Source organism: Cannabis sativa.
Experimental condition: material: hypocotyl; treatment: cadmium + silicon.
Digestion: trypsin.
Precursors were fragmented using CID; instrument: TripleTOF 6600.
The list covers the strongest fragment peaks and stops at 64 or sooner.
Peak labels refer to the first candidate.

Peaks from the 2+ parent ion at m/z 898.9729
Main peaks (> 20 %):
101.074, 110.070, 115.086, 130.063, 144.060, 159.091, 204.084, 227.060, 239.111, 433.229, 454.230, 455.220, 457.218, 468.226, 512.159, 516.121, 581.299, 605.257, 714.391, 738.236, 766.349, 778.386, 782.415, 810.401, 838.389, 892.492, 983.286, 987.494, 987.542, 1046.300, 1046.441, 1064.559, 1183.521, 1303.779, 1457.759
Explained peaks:
714.391 → y6
987.494 → y8
1457.759 → y14
239.111 → b2
468.226 → b5
581.299 → b6
810.401 → b9
110.070 → immonium H
159.091 → immonium W
Sequence: HTTGALTGAWSPIEDLK (prob. 90%)
Molecular formula: C80H125N21O26
Calculated mass: 1795.9105 Da
Precursor mass error: +11.6 ppm
Intensity explained: 34%
Backbone bonds with an ion: 6 of 16
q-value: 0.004
Neutral mass: 1795.931 Da
Order taken from the database: H1-T2, G4-A5, T7-A9, W10-S11, P12-K17